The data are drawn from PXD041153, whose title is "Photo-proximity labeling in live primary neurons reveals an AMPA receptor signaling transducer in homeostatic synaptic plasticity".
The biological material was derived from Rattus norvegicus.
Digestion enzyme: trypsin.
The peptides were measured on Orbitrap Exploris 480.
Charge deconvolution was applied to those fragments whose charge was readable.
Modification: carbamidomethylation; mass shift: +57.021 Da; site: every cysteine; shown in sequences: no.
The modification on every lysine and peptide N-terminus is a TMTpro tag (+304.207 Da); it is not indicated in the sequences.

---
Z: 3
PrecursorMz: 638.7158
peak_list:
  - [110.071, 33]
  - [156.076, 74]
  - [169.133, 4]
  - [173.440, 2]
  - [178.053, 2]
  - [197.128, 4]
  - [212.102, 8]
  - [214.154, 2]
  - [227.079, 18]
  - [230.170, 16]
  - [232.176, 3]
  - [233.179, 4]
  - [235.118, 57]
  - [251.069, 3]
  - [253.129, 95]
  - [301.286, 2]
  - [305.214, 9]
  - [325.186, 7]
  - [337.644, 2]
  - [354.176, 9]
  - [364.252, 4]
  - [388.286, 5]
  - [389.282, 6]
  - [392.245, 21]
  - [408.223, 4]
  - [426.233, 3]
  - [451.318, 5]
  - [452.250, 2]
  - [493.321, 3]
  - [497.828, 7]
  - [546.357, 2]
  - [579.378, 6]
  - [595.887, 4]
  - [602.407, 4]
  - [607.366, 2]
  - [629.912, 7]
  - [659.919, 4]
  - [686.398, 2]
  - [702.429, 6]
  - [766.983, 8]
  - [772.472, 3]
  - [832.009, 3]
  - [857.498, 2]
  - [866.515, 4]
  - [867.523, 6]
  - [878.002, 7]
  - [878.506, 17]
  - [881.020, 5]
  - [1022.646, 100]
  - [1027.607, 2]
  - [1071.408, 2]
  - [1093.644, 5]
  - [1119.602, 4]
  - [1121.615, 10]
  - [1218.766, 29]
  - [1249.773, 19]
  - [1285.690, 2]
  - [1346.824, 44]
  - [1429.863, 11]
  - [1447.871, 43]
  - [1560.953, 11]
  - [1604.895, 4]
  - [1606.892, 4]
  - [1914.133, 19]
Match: SPTKPVQTITPH
Confidence in the match: confident
Mass error: +1.3 ppm; Intensity explained: 71%; Cleavages seen: 8 of 11; From protein: Syntaxin-binding protein 5 (Stxbp5, Q9WU70); Organism: Rattus norvegicus; Neutral mass: 1913.126 Da; Cleavage: one end was not made by the enzyme
Identified fragments:
ion	m/z
imm(H)	110.071
y1	156.076
internal PV-CO	169.133
internal PV	197.128
y2-H2O	235.118
y2	253.129
tag ion	305.214
internal PVQ	325.186
y3	354.176
a1	364.252
b1	392.245
internal PVQT	426.233
b9-NH3++	772.472
b4	1022.646
b6	1218.766
b7	1346.824
b8-H2O	1429.863
b8	1447.871
b9	1560.953
precursor	1914.133